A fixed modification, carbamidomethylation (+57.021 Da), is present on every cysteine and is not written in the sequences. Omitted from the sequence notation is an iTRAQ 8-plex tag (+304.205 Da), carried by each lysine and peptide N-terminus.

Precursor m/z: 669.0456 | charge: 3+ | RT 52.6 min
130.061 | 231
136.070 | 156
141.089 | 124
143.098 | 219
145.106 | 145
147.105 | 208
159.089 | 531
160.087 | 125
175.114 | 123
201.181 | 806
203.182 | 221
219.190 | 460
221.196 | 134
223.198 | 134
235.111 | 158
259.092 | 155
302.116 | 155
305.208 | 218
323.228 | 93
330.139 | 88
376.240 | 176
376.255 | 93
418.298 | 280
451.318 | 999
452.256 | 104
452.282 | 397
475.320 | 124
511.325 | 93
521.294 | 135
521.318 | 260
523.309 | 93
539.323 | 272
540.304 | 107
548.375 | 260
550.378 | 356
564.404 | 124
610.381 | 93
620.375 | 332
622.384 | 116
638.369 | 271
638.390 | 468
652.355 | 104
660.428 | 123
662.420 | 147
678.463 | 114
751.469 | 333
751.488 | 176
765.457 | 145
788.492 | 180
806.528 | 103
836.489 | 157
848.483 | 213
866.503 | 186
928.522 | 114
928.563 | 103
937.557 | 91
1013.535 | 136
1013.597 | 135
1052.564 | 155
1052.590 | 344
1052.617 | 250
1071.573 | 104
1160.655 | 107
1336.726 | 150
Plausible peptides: {"FSVIWDFQQVK": 0.99}
Mass error: -7.2 ppm | Intensity explained: 29% | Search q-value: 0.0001 | Order taken from the database: F7-Q9
Labelled peaks: 451.318 (y1); 452.282 (b1); 511.325 (a2); 521.294 (b2-H2O); 539.323 (b2); 550.378 (y2); 610.381 (a3); 620.375 (b3-H2O); 638.390 (b3); 751.469 (b4); 788.492 (y4-H2O); 937.557 (b5); 1052.564 (b6)

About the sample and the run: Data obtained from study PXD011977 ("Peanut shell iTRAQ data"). The sample analysed here came from Arachis hypogaea. The sample: run type: fraction series; material: shell; extract: high-pH reversed-phase peptide fraction; itraq channels: mixed treatment conditions. The proteins underwent trypsin digestion. Tandem mass spectra were obtained on TripleTOF 5600.